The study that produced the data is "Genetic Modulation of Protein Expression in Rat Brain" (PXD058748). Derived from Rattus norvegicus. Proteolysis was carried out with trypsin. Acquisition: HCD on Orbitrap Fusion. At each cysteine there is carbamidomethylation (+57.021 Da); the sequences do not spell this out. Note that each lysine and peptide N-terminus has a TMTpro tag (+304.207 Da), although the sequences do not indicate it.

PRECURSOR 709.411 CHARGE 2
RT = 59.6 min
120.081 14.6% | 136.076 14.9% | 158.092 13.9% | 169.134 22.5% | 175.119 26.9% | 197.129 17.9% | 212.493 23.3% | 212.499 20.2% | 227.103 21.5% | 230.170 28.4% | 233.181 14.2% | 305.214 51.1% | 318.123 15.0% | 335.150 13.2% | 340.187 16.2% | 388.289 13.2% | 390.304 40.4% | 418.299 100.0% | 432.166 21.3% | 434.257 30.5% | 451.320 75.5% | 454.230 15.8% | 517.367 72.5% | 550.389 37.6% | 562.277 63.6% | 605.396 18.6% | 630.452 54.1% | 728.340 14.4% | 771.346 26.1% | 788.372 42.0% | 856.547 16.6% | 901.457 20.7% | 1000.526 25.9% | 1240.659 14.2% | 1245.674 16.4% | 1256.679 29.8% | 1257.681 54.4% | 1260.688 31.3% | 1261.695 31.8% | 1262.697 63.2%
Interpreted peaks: 418.299 b1, 517.367 b2, 562.277 y4, 630.452 b3, 305.214 intact tag, 788.372 y6, 390.304 a1, 175.119 y1, 771.346 y6-NH3, 1000.526 y8, 227.103 int(PE), 432.166 y3-NH3, 901.457 y7, 856.547 b5, 340.187 int(LPE), 454.230 int(PELN), 318.123 y2-NH3, 158.092 y1-NH3, 335.150 y2
Candidate: LVLPELNCR
Assignment confidence: firm, 99%
Modifications: only the fixed ones
Cleavages seen: 6 of 8
Protein: Coiled-coil domain-containing protein 22 (Ccdc22, P86182)
Protein positions: 169-177
Taxon: Rattus norvegicus
Observed mass: 1416.807 Da
Stretches of unproven order: P4-E5, L6-N7